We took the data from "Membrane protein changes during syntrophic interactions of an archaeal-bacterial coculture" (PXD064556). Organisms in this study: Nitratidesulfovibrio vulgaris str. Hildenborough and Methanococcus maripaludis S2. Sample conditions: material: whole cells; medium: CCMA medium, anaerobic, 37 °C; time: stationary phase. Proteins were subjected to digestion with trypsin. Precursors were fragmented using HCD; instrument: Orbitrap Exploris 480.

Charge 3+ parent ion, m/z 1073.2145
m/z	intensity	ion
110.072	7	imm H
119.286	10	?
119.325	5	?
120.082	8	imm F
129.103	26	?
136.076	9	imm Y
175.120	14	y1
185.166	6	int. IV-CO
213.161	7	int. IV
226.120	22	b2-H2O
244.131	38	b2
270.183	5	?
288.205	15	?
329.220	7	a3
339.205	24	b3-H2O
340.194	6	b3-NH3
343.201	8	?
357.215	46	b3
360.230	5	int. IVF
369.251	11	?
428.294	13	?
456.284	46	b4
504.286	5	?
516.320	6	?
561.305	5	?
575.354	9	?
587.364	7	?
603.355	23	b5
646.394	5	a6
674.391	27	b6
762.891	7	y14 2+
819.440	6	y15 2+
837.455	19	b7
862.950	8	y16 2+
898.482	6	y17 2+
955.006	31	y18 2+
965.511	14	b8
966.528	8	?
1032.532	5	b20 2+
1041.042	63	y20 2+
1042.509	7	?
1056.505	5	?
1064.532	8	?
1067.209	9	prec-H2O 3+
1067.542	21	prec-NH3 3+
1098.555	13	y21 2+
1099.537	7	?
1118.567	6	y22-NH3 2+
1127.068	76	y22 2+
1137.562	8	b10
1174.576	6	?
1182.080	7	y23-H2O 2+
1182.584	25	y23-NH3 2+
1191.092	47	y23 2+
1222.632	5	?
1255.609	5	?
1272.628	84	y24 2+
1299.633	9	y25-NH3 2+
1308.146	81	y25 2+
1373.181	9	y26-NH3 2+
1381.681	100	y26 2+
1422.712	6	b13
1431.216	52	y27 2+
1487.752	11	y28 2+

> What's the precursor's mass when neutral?
Evaluating 3 × (m/z − 1.00728) gives 3216.622 Da.

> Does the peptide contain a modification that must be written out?
Modifications to report: none.

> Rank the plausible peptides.
DKIVFAYQGDGDLASIGLAEIMHAANRGER (99%)

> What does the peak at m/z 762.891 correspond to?
You are looking at y14 2+ at m/z 762.891, which corresponds to the last 14 residues (GLAEIMHAANRGER), charge 2+.

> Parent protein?
Pyruvate ferredoxin/flavodoxin oxidoreductase, beta subunit, putative (DVU_3348, Q725S6, Nitratidesulfovibrio vulgaris), residues 79 to 108.

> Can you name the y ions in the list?
y1, y14, y15, y16, y17, y18, y20, y21, y22, y23, y24, y25, y26, y27 and y28.